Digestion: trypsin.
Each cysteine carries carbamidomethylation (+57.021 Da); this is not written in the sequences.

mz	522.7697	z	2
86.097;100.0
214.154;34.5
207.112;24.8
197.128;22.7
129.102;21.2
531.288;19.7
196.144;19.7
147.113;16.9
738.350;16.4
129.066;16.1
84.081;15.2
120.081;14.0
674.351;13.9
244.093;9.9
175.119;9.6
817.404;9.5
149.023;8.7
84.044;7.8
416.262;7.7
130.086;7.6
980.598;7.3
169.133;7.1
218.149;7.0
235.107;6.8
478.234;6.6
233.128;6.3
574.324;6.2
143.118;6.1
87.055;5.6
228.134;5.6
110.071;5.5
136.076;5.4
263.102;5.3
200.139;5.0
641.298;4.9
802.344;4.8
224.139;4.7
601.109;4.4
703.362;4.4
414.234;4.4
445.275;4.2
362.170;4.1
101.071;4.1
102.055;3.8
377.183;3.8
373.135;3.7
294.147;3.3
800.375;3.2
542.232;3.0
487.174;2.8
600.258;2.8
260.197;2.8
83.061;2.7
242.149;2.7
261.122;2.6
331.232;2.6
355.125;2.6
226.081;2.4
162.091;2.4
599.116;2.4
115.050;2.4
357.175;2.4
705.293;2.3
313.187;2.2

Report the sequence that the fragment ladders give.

Precursor neutral mass is 1043.525 Da (m/z 522.7697, charge state 2+).

Series: y; read from: C-terminus; start: water plus a proton (19.018):
y1 147.113: +128.095 = K
y2 218.149: +71.036 = A
y3 331.232: +113.083 = L/I
y4 445.275: +114.043 = N
y5 574.324: +129.049 = E
y6 703.362: +129.038 = E
y7 817.404: +114.042 = N
Delta mass, final y ion to intact peptide (MH+): 227.13 = a gap that may be A + R, or L/I + N, or Q + V (this step gives no order)

Reading from the N-terminal end, the b series starts at a proton (1.007):
b(n) 115.050: +114.043 = a mass that would fit N, or G + G
b(n) 228.134: +113.084 = L/I
b(n) 600.258: +372.124 = a gap (residues unknown)

Partial sequence: [114.043]LNEENLAK. L stands for leucine or isoleucine, which have the same mass.

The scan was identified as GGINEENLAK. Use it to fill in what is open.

GG weighs 114.043, for the gap of 114.043.
Peptide mass: 1043.525 Da (calculated).

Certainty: very high
Peak identities:
  84.044 immonium E-H2O
  84.081 immonium K-NH3
  86.097 immonium L/I
  87.055 a2
  102.055 immonium E
  115.050 b2
  129.102 y1-H2O
  130.086 y1-NH3
  147.113 y1
  200.139 a3
  218.149 y2
  228.134 b3
  331.232 y3
  355.125 int(NEE-H2O)
  357.175 int(INE)
  373.135 int(NEE)
  445.275 y4
  487.174 int(NEEN)
  574.324 y5
  600.258 b6
  703.362 y6
  800.375 y7-NH3
  817.404 y7